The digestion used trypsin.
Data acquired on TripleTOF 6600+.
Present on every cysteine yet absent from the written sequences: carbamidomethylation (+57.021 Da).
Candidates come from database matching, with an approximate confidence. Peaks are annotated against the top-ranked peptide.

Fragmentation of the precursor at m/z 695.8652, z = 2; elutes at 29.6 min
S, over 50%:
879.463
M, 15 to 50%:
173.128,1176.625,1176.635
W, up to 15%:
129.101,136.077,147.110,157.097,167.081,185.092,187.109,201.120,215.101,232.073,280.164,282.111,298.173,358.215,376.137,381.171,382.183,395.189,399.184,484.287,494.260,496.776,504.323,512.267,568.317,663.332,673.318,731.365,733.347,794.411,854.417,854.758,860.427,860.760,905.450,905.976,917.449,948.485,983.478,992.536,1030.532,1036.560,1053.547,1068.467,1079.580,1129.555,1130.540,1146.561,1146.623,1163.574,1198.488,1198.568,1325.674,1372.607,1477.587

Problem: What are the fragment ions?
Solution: y1 (147.110); y4 (504.323); y7 (879.463); y8 (992.536); y8(2+) (496.776); y9 (1079.580); y10 (1176.625); b2 (215.101); b4 (399.184); b5 (512.267); y1-18 (129.101); b4-18 (381.171); b5-18 (494.260); a2 (187.109); PS-28 internal (157.097); PS-18 internal (167.081); PS internal (185.092); PSL-18 internal (280.164); PSL internal (298.173); PSLPYD internal (673.318); PYDPFL internal (733.347); Y immonium (136.077)

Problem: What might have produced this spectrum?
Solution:
1. VDPSLPYDPFLK [0.99]

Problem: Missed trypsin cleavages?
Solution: Missed cleavages: none.

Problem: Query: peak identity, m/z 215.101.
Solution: The identity of the m/z 215.101 peak is b2: the first 2 residues (VD), charge 1+.